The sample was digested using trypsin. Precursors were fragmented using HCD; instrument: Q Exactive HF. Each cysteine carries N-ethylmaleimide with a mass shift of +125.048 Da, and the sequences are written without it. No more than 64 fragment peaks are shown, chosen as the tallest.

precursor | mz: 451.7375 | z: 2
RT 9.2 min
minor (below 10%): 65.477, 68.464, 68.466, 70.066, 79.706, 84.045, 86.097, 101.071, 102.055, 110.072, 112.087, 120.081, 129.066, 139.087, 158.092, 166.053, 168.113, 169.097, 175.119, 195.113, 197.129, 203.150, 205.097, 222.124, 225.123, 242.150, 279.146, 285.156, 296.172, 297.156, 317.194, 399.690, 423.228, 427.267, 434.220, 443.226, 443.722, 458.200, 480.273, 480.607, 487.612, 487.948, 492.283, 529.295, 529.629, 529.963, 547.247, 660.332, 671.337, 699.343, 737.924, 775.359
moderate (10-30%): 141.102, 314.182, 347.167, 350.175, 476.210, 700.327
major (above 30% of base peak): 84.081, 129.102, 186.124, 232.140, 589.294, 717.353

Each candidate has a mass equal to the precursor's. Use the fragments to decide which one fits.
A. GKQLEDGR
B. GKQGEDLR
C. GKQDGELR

Answer: A

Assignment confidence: confident
Interpreted peaks:
mz,ion
84.045,imm(E-H2O)
84.081,imm(K-NH3)
86.097,imm(L/I)
101.071,imm(Q)
102.055,imm(E)
112.087,imm(R-NH3)
158.092,y1-NH3
168.113,b2-H2O
169.097,b2-NH3
175.119,y1
186.124,b2
232.140,y2
242.150,QL internal
296.172,b3-H2O
297.156,b3-NH3
314.182,b3
347.167,y3
350.175,y6-H2O++
423.228,y7++
427.267,b4
443.226,p-NH3++
458.200,y4-H2O
476.210,y4
589.294,y5
671.337,b6
699.343,y6-H2O
700.327,y6-NH3
717.353,y6